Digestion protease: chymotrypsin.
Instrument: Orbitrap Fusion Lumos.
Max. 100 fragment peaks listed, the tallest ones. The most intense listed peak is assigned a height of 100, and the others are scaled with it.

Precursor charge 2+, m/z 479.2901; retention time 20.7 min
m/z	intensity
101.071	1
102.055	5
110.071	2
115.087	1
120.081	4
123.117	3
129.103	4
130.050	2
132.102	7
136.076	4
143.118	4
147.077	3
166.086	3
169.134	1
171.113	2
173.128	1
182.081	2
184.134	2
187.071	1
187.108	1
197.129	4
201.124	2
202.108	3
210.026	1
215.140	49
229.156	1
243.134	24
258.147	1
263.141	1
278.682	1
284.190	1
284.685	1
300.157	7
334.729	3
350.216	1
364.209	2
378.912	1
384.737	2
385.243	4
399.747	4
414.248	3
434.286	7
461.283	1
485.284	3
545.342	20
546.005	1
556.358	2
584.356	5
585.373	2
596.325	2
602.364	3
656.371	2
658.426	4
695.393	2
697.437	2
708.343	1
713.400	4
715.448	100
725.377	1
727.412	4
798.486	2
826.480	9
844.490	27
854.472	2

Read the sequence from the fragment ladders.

For the precursor at m/z 479.2901 in charge state 2+, the neutral mass is 956.566 Da.

y series, C-terminal end first, starting from the mass of water plus a proton (19.018):
y1 132.102: +113.084 = L/I
y? 545.342: +413.240 = unidentified residues
y? 658.426: +113.084 = L/I
y? 715.448: +57.022 = G
y? 844.490: +129.042 = E
Mass difference, last y ion to MH+: 113.08 = L/I

In the b series, reading runs from the N-terminus and begins at a proton (1.007):
b2 243.134: +242.127 = possibly E + L/I, or K + N
b3 300.157: +57.023 = G
b? 656.371: +356.214 = unidentified residues
b? 727.412: +71.041 = A
b? 826.480: +99.068 = V
Between the last b ion and the whole peptide (MH+ - H2O): 113.08 = L/I

Joining the ladders at b 656.371 and y 545.342: 243.13 = possibly D + K, or R + S

The steps fix LEGL[243.13 Da]AVL, where a mass stands for residues that they leave open. L is written for L/I.

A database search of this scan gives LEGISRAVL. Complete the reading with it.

243.13 Da is SR, whose residues add up to 243.133.
Peptide mass: 956.565 Da (calculated).

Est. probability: 0.99
Marked peaks:
102.055: E immonium
132.102: y1
143.118: internal GI-CO
171.113: internal GI
173.128: internal IS-CO
187.071: internal EG
201.124: internal IS
215.140: a2
243.134: b2
258.147: internal GIS
300.157: b3
364.209: b7++
414.248: internal GISR
545.342: y5
656.371: b6
658.426: y6
697.437: y7-H2O
715.448: y7
727.412: b7
798.486: a8
826.480: b8
844.490: y8